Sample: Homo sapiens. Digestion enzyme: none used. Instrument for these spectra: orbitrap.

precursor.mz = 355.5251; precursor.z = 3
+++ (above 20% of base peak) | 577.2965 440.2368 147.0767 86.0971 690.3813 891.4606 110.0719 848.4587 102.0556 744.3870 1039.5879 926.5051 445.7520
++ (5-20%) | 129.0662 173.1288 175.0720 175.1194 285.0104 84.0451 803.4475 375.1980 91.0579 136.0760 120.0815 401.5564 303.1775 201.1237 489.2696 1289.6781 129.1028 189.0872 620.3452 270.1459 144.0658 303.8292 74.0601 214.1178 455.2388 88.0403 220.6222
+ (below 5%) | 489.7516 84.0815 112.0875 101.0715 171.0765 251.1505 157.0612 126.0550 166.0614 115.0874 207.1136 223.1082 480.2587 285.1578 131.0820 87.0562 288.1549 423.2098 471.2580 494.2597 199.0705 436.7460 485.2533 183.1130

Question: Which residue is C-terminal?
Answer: It is arginine (R).

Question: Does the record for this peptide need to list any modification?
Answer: No, none to report.

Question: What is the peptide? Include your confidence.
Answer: SSSLIHHQR (near certain, 98%)

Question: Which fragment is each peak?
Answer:
  577.2965 y4
  440.2368 y3
  147.0767 a2
  86.0971 L/I immonium
  690.3813 y5
  110.0719 H immonium
  744.3870 b7-H2O
  445.7520 y7²⁺
  173.1288 int SL-CO
  175.0720 b2
  175.1194 y1
  84.0451 Q-NH3 immonium
  303.1775 y2
  201.1237 int SL
  489.2696 y8²⁺
  270.1459 int SSL-H2O
  220.6222 y3²⁺
  112.0875 R-NH3 immonium
  101.0715 Q immonium
  251.1505 int IH
  157.0612 b2-H2O
  480.2587 y8-H2O²⁺
  288.1549 int SSL
  423.2098 y3-NH3
  436.7460 y7-H2O²⁺
  183.1130 int SL-H2O

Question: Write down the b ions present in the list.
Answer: b2.